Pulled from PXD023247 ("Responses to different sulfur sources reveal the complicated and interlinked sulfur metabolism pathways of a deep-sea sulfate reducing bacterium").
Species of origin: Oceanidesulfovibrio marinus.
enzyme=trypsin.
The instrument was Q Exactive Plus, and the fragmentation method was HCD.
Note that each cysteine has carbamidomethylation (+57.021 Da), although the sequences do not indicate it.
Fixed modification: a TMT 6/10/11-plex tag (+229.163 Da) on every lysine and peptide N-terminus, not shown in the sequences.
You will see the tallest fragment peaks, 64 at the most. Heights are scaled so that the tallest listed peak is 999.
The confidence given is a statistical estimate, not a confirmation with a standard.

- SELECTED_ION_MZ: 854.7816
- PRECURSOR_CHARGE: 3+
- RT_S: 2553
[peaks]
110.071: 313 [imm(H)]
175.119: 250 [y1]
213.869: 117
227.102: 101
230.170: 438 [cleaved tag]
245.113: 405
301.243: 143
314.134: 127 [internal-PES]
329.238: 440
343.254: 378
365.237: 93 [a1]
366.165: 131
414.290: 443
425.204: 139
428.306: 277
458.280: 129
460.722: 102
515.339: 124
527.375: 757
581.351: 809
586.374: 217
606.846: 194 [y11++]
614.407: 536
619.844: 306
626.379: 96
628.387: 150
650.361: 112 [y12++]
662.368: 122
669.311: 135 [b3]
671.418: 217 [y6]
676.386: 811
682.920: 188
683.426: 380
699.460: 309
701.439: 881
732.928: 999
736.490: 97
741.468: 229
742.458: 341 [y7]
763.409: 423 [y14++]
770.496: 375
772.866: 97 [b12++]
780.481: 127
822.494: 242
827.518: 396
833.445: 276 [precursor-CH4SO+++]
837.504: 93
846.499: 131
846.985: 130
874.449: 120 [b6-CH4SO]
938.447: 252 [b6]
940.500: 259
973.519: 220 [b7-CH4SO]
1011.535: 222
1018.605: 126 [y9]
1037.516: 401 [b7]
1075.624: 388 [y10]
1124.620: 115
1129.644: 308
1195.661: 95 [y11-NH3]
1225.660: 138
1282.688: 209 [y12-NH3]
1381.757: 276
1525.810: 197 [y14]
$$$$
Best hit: YM(ox)EPTAVPESHGYLAGIVNLR
Chance of being right: 99%
Modifications: oxidation on M2
Molecular formula: C112[13C]4H181N28[15N]O34S
Monoisotopic mass: 2561.3151 Da
Error: +3.1 ppm
Share of listed intensity explained: 28%
Bonds covered: 10 of 20
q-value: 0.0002
Protein: CheW-like domain-containing protein (DQK91_12885, A0A6P1ZEH9)
Species: Oceanidesulfovibrio marinus
Precursor neutral mass: 2561.323 Da
Order taken from the database: Y1-E3, P4-A6, P8-E9, Y13-L14, G16-L20
Likely interfering peptide: VVSAIAPFDGHVLR [z=2] - 428.306 b2; 515.339 b3; 581.351 y5; 586.374 b4; 699.460 b5; 770.496 b6; 940.500 y8; 1011.535 y9; 1124.620 y10; 1129.644 b9; 1381.757 y13